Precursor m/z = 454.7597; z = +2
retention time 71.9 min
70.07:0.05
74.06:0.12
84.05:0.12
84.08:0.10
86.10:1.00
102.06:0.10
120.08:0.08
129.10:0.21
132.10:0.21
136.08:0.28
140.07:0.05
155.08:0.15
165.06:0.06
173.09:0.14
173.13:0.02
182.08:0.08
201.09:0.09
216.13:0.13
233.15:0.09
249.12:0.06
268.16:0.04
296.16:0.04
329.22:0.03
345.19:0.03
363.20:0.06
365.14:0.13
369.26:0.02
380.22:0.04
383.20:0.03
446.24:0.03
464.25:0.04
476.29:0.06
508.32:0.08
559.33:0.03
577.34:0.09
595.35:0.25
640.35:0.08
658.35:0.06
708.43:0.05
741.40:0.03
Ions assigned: 132.10 (y1 +L), 233.15 (y2 +T), 380.22 (y3 +F), 508.32 (y4 +K), 595.35 (y5 +S), 708.43 (y6 +L), 201.09 (b2 +EA), 577.34 (y5-H2O), 296.16 (b3-H2O), 383.20 (b4-H2O), 658.35 (b6-H2O), 102.06 (a1), 173.09 (a2), 446.24 (p-NH3^2), 216.13 (int SK), 249.12 (int FT), 329.22 (int LSK), 345.19 (int SKF-H2O), 363.20 (int SKF), 464.25 (int SKFT), 476.29 (int LSKF), 74.06 (imm(T)), 84.05 (imm(E-H2O)), 84.08 (imm(K-NH3)), 86.10 (imm(L/I)), 120.08 (imm(F))
Candidate: EALSKFTL - 0.99
Chemical formula: C42H69N9O13 | Calculated monoisotopic mass: 907.5015 Da | Cleavages seen: 6 of 7 | Protein match: Abnormal spindle-like microcephaly-associated protein (ASPM, Q8IZT6) | Protein positions: 880-887 | Protein's organism: Homo sapiens | Measured neutral mass: 907.505 Da | Residues the ladder does not order: E1-A2

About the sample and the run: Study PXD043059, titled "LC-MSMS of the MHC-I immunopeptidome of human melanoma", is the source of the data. Sample from Homo sapiens. Recorded for this sample: extract: MHC class I immunoprecipitated peptides. The experiment did not involve protease digestion of the sample. MS/MS acquired on orbitrap.